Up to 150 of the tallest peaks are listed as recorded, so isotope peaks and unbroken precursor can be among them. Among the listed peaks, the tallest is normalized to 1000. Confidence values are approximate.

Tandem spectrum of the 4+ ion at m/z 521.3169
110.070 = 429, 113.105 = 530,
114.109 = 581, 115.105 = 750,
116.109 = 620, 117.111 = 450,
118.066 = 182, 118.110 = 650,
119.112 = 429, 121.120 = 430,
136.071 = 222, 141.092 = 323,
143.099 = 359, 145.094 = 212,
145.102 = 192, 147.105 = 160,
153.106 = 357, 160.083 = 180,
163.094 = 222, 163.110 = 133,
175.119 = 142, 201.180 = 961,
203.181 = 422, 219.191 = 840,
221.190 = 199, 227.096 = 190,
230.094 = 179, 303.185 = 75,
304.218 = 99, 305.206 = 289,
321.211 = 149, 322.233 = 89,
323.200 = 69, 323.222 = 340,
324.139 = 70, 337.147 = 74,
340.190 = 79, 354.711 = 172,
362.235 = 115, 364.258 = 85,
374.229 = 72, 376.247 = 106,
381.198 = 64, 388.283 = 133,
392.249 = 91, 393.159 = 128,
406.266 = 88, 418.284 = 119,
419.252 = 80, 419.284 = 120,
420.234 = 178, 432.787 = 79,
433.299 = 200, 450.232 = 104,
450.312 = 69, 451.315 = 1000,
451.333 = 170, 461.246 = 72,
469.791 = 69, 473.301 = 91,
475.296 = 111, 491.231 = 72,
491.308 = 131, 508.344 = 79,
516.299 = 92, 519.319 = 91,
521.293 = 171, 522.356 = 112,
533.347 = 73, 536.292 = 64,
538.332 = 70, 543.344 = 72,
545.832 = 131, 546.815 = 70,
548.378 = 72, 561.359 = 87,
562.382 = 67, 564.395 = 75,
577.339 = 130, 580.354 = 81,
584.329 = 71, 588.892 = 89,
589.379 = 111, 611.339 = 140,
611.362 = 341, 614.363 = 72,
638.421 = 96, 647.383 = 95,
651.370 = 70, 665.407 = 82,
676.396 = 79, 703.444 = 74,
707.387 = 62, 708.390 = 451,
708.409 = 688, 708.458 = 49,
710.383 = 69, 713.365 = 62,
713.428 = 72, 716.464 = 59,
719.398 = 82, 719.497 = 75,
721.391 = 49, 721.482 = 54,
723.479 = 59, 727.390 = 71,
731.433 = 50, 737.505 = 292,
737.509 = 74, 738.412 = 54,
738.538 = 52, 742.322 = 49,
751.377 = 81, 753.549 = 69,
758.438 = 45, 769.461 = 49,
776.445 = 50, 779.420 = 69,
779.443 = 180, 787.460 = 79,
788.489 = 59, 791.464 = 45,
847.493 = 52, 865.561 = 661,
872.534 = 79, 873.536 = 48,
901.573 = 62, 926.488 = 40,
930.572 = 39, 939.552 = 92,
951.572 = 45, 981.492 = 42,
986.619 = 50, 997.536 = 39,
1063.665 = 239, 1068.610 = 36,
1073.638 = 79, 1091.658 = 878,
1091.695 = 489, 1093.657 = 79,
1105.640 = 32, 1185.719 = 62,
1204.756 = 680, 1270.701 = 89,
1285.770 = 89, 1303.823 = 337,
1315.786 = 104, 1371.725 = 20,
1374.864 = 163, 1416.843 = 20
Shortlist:
1) (itraq8)-K(itraq8)QPELVAPC(cam)K(itraq8) [very strong]
Modified residues: an iTRAQ 8-plex tag on the N-terminus, an iTRAQ 8-plex tag on K1, carbamidomethylation on C9 and an iTRAQ 8-plex tag on K10 | Chemical formula: C72[13C]21H160N23[15N]3O24S | Calculated monoisotopic mass: 2081.2435 Da | Error: -2.4 ppm | Bonds covered: 8 of 9 | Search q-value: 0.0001 | Precursor neutral mass: 2081.238 Da
Explained peaks: [(113.11, "tag reporter"), (114.11, "tag reporter"), (115.11, "tag reporter"), (116.11, "tag reporter"), (117.11, "tag reporter"), (118.11, "tag reporter"), (119.11, "tag reporter"), (121.12, "tag reporter"), (340.19, "internal PEL"), (354.71, "y3^2+"), (451.32, "y1"), (473.30, "b3-17^2+"), (611.34, "y2"), (708.41, "y3"), (737.51, "b1"), (779.44, "y4"), (865.56, "b2"), (1073.64, "b4-18"), (1091.66, "b4"), (1204.76, "b5"), (1303.82, "b6"), (1374.86, "b7")]

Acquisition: Sample origin: Arachis hypogaea. Experimental condition: run type: fraction series; material: shell; extract: high-pH reversed-phase peptide fraction; itraq channels: mixed treatment conditions. Digested with trypsin. Recorded on TripleTOF 5600.